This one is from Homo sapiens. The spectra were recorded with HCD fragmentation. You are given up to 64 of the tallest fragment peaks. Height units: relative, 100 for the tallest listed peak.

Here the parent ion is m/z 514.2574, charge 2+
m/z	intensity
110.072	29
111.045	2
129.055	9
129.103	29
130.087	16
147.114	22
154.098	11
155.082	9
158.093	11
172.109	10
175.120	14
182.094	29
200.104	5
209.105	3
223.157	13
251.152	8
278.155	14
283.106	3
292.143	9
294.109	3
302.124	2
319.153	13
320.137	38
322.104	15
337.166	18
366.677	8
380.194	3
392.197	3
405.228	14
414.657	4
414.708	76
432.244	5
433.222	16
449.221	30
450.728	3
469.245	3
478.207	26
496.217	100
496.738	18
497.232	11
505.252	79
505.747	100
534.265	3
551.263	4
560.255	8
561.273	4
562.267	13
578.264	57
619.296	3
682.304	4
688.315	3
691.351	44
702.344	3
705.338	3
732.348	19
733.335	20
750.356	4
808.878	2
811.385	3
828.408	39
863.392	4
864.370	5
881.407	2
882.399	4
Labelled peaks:
- imm(H), 110.072
- y1-H2O, 129.103
- y1-NH3, 130.087
- y1, 147.114
- a2, 172.109
- b2-H2O, 182.094
- b2, 200.104
- internal-AH, 209.105
- internal-HI-CO, 223.157
- internal-HI, 251.152
- y2, 278.155
- b3-H2O, 319.153
- b3-NH3, 320.137
- b3, 337.166
- b7-H2O++, 366.677
- internal-HIE, 380.194
- y3, 392.197
- y7++, 414.708
- b4-NH3, 433.222
- y4, 449.221
- parent-H2O++, 505.252
- parent-NH3++, 505.747
- y5-H2O, 560.255
- b5-NH3, 562.267
- y5, 578.264
- y6, 691.351
- b7-H2O, 732.348
- b7-NH3, 733.335
- b7, 750.356
- y7-NH3, 811.385
- y7, 828.408
- b8-H2O, 863.392
- b8-NH3, 864.370
- b8, 881.407
Peptide call: QAHIEGNMK - 99%
Mods: none
Molecular formula: C42H70N14O14S
Monoisotopic mass: 1026.4917 Da
Matched intensity: 72%
Cleavages seen: 7 of 8
Organism: Homo sapiens
Stretches of unproven order: Q1-A2